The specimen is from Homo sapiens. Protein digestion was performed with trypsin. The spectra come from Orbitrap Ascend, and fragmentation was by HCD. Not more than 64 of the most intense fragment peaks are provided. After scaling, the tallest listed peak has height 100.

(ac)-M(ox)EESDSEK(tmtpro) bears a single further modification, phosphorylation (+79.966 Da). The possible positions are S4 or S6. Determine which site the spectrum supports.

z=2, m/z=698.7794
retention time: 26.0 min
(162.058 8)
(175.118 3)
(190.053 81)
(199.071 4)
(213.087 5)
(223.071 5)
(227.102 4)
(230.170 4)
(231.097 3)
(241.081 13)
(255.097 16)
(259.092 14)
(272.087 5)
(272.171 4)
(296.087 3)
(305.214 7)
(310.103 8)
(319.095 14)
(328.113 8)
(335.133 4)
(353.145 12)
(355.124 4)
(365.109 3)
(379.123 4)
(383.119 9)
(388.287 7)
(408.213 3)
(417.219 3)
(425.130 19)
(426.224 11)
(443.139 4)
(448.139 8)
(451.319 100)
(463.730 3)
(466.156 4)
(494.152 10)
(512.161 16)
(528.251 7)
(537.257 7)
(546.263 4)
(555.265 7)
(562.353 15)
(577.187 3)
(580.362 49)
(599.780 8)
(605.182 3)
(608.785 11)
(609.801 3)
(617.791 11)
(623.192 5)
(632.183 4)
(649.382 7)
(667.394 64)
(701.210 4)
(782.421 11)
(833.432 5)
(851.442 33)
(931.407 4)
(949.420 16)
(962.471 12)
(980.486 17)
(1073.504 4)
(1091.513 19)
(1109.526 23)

There is a fit between y3 at 667.394 and y4 at 782.421 and S4, and none between y3 at 667.394 and y4 at 782.421 and S6. Assigned site S4: (ac)-M(ox)EES(ph)DSEK(tmtpro).

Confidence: 99%
Ion assignments: [(451.32, "y1"), (580.36, "y2"), (667.39, "y3"), (782.42, "y4"), (949.42, "y5"), (190.05, "b1"), (319.10, "b2"), (448.14, "b3"), (562.35, "y2-18"), (649.38, "y3-18"), (851.44, "y5-98"), (931.41, "y5-18"), (426.22, "y5-98(2+)"), (980.49, "y6-98"), (1109.53, "y7-98"), (555.27, "y7-98(2+)"), (255.10, "b2-64"), (632.18, "b5-98"), (162.06, "a1"), (231.10, "int. EE-28"), (241.08, "int. EE-18"), (259.09, "int. EE"), (305.21, "tag ion")]